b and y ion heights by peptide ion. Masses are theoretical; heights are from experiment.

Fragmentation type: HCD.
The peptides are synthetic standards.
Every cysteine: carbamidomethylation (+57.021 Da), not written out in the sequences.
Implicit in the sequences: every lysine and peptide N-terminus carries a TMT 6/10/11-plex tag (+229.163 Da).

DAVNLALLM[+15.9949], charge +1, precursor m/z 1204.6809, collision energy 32
166.053;2 y1
279.137;3 y2
345.197;9 b1
392.221;1 y3
416.234;16 b2
515.303;27 b3
629.346;52 b4
742.430;60 b5
813.467;100 b6
926.551;66 b7
1039.635;24 b8

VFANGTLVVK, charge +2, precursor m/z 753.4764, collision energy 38
329.239;100 b1
376.276;90 y1
475.344;66 y2
476.307;55 b2
547.344;36 b3
574.413;42 y3
661.387;25 b4
687.497;21 y4
718.409;15 b5
788.544;11 y5
819.456;41 b6
845.566;23 y6
932.540;42 b7
959.609;20 y7
1030.646;18 y8
1031.609;39 b8
1130.677;17 b9
1177.714;30 y9

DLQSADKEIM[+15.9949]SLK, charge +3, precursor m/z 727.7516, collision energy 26
661.910;100 y7++
673.372;67 b4
729.914;33 b9++
859.436;67 b6

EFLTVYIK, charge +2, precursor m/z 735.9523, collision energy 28
359.213;84 b1
376.276;100 y1
489.360;45 y2
506.281;55 b2
619.365;62 b3
652.423;93 y3
720.413;48 b4
751.492;39 y4
819.481;48 b5
852.539;46 y5
965.623;19 y6
982.545;25 b6
1095.629;19 b7
1112.692;19 y7